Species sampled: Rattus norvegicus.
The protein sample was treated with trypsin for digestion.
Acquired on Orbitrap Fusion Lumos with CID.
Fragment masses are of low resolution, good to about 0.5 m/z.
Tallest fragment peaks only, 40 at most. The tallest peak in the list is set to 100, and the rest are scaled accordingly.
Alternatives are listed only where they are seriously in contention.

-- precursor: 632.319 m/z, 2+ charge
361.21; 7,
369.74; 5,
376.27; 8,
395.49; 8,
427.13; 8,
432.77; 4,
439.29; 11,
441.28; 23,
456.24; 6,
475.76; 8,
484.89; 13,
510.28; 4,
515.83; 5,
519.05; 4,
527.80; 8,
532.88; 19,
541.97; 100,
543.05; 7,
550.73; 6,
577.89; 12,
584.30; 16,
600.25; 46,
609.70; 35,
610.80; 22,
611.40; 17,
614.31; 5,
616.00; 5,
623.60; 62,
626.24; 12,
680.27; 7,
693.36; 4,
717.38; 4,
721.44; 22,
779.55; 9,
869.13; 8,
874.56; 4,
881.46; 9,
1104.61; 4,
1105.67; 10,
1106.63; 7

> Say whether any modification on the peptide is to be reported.
Yes, it has a TMT 6/10/11-plex tag on the N-terminus and carbamidomethylation on C5.

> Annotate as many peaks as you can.
541.97 (b7++) | 623.60 (p-H2O++) | 441.28 (b5++) | 721.44 (b4) | 584.30 (b3) | 484.89 (b6++) | 881.46 (b5) | 361.21 (b4++) | 680.27 (y5) | 456.24 (b2) | 693.36 (a4)

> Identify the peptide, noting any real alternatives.
[TMT6plex]-IIQHC[Carbamidomethyl]SNY (prob. 99%)

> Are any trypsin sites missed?
There are none.